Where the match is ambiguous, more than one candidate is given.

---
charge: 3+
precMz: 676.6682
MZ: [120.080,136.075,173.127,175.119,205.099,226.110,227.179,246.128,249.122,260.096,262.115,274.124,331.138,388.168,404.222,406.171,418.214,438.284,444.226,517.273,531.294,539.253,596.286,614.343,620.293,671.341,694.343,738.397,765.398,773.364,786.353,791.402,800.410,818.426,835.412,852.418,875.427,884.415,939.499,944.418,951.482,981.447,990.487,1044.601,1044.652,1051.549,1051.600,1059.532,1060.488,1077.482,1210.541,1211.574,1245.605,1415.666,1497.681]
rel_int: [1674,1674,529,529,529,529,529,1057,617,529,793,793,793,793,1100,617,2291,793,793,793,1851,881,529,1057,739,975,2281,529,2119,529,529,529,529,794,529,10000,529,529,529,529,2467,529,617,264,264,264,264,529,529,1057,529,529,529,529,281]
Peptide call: C[+57.0215]LLGGLGFGDSVSAYLQDR, 99%
Modifications: carbamidomethylation on C1 | Molecular formula: C88H138N24O29S | Theoretical neutral mass: 2026.9782 Da | Mass error: +2.2 ppm | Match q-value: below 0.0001 | Observed mass: 2026.983 Da | Stretches of unproven order: C1-L2, L3-G4, G5-L6, G9-D10, L16-D18
Peak assignments: 175.119 y1+ +R, 531.294 y4+ +LQD, 694.343 y5+ +Y, 765.398 y6+ +A, 852.418 y7+ +S, 951.482 y8+ +V, 274.124 b2+ +C[+57.0215]L, 444.226 b4+ +LG, 614.343 b6+ +GL, 671.341 b7+ +G, 818.426 b8+ +F, 990.487 b10+ +GD, 1077.482 b11+ +S, 1497.681 b15+, 800.410 b8-H2O+, 1245.605 b13-H2O+, 246.128 a2+, 205.099 internal-GF, 120.080 imm(F), 136.075 imm(Y)

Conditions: Sample from Sus scrofa domesticus. Proteolysis was carried out with trypsin. Run on TripleTOF 5600.